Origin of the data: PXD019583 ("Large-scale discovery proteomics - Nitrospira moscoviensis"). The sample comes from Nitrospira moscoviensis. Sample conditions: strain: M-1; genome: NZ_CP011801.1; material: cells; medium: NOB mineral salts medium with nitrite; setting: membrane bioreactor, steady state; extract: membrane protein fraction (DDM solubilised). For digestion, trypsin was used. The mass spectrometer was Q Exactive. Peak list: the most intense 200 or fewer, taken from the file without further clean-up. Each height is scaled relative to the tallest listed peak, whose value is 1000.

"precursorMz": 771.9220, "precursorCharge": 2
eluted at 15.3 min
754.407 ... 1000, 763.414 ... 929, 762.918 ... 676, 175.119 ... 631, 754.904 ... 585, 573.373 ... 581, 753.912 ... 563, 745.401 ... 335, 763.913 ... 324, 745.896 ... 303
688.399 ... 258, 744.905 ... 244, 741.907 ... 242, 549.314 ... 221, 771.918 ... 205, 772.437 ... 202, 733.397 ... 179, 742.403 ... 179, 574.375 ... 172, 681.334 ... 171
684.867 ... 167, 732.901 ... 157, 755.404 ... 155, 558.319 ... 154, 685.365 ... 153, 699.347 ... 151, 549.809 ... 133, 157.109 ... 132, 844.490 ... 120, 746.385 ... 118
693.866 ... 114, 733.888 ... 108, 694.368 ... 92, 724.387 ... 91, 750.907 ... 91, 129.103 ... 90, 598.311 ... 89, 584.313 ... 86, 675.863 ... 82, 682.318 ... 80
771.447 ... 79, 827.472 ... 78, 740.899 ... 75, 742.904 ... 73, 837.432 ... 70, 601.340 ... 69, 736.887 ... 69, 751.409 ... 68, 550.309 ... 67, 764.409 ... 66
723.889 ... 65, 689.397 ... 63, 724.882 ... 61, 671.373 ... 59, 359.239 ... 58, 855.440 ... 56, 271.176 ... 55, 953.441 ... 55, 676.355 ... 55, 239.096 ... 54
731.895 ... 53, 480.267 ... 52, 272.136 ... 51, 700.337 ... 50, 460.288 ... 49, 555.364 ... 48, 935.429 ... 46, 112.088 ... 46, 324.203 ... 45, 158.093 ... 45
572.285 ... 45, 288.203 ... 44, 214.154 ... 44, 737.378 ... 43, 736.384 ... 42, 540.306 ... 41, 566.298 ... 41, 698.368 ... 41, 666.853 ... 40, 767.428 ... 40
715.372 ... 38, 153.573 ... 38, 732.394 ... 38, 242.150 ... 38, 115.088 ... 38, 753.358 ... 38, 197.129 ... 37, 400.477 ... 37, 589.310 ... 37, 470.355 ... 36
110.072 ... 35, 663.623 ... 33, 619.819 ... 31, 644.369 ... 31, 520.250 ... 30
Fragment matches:
  112.088 imm. R-NH3
  157.109 y1-H2O
  158.093 y1-NH3
  175.119 y1
  214.154 a2
  242.150 b2
  271.176 y2-NH3
  272.136 internal DR
  288.203 y2
  359.239 y3
  460.288 y4
  480.267 y8++
  549.314 y9-H2O++
  549.809 y9-NH3++
  550.309 y9-NH3++ isotope
  555.364 y5-H2O
  558.319 y9++
  566.298 b5-H2O
  573.373 y5
  574.375 y5 isotope
  584.313 b5
  619.819 b11-NH3++
  671.373 y6-NH3
  675.863 b12-H2O++
  676.355 b12-NH3++
  681.334 b6-H2O
  682.318 b6-NH3
  684.867 b12++
  685.365 b12++ isotope
  688.399 y6
  689.397 y6 isotope
  699.347 b6
  762.918 prec-H2O++
  763.414 prec-NH3++
  763.913 prec-NH3++ isotope
  764.409 prec-NH3++ 2nd isotope
  771.918 prec++
  827.472 y7-NH3
  837.432 b7-H2O
  844.490 y7
  855.440 b7
  953.441 b8-NH3
Best match: QLADRDRDLTALR (confidence 99%)
PTMs: none | Mass error: +1.3 ppm | Explained intensity: 50% | Backbone bonds with an ion: 10 of 12 | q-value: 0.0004 | From protein: Putative Outer membrane protein, OmpA/MotB family (NITMOv2_0198, A0A0K2G6R5) | Position in protein: 88-100 | Precursor neutral mass: 1541.829 Da